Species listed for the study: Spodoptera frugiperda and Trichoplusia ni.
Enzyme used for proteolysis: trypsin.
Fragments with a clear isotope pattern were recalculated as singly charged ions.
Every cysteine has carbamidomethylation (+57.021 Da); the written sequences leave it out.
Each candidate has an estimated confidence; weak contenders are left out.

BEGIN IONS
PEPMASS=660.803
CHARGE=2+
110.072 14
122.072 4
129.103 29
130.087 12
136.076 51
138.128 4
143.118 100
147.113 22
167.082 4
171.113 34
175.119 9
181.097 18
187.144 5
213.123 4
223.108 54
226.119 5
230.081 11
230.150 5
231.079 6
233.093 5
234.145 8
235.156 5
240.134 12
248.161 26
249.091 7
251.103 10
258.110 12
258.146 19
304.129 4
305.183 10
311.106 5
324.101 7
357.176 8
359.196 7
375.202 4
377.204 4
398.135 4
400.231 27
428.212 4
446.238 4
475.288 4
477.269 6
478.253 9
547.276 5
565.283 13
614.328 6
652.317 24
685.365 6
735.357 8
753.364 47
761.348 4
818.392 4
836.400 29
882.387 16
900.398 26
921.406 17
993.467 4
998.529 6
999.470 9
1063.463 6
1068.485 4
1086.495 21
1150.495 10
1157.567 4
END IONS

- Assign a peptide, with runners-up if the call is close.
  GISYM(ox)TSSTETK
How sure: 99%

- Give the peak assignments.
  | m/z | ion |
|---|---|
| 129.103 | y1-H2O |
| 130.087 | y1-NH3 |
| 136.076 | imm(Y) |
| 143.118 | a2 |
| 147.113 | y1 |
| 171.113 | b2 |
| 223.108 | int SY-CO |
| 230.150 | a3 |
| 231.079 | int M(ox)T-H2O |
| 233.093 | int SY-H2O |
| 240.134 | b3-H2O |
| 248.161 | y2 |
| 249.091 | int M(ox)T |
| 251.103 | int SY |
| 258.146 | b3 |
| 311.106 | int YM(ox) |
| 359.196 | y3-H2O |
| 377.204 | y3 |
| 478.253 | y4 |
| 547.276 | y5-H2O |
| 565.283 | y5 |
| 652.317 | y6 |
| 735.357 | y7-H2O |
| 753.364 | y7 |
| 836.400 | y8-CH4SO |
| 882.387 | y8-H2O |
| 900.398 | y8 |
| 999.470 | y9-CH4SO |
| 1063.463 | y9 |
| 1086.495 | y10-CH4SO |
| 1150.495 | y10 |

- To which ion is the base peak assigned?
  m/z 143.118 = a2; the first 2 residues (GI), charge 1+, minus CO.